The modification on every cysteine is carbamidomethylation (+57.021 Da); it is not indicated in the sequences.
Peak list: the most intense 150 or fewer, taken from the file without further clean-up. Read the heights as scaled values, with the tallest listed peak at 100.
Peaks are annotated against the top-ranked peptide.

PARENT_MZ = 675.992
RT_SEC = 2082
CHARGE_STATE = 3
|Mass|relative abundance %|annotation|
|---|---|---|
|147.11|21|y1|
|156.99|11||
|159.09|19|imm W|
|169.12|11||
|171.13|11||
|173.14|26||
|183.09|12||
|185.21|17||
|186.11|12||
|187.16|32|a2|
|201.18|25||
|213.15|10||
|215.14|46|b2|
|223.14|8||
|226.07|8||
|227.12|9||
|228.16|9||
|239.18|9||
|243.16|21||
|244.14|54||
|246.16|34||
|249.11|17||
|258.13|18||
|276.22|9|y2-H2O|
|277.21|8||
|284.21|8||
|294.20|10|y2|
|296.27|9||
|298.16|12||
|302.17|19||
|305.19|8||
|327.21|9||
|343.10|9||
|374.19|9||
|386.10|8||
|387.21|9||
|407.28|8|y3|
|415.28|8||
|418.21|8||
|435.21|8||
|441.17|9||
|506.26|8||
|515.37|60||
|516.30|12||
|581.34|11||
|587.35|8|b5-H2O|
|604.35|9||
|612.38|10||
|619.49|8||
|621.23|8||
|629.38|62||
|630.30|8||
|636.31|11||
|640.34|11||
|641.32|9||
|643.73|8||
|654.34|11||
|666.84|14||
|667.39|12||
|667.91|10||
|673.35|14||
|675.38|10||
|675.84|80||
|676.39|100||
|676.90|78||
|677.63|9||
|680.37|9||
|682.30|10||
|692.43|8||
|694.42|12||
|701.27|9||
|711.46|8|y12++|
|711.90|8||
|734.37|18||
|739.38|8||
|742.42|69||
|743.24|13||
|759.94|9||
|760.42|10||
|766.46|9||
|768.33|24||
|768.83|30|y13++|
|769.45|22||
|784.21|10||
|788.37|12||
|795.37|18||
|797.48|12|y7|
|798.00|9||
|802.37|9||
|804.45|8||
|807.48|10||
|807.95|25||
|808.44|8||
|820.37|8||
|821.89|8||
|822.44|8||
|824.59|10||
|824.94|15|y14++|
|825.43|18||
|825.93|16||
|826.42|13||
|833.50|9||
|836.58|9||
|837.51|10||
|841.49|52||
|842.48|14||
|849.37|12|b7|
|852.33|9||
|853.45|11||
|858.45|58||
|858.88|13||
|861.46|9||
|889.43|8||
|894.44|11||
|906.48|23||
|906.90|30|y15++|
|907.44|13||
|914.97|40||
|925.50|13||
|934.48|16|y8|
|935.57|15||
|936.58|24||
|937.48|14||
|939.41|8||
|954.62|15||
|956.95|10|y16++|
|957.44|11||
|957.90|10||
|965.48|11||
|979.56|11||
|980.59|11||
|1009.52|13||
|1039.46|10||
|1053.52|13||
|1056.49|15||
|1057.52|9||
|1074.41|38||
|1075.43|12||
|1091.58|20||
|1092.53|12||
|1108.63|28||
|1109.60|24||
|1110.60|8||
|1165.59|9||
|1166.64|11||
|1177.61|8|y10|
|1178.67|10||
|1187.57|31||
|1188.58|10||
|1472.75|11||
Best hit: LTYINDEGWHSTSDLFK - very high
Calculated monoisotopic mass: 2024.9480 Da | Share of listed intensity explained: 12% | Cleavages seen: 11 of 16 | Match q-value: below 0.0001 | Order taken from the database: D6-E7, G8-W9, S11-D14

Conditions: In terms of species, the sample is from Nitrosopumilus maritimus SCM1. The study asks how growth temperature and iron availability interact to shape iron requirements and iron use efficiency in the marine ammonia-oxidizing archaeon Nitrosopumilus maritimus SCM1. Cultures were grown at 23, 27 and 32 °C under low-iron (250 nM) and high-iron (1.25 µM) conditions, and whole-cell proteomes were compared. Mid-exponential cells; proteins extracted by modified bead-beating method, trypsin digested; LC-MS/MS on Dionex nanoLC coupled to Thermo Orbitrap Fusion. Sample details: strain: SCM1; material: whole cells; medium: trace metal clean medium with 1 mM ammonia. Digestion protease: trypsin. Spectra were acquired on Orbitrap Fusion. Expect fragment mass errors of up to 0.5 m/z.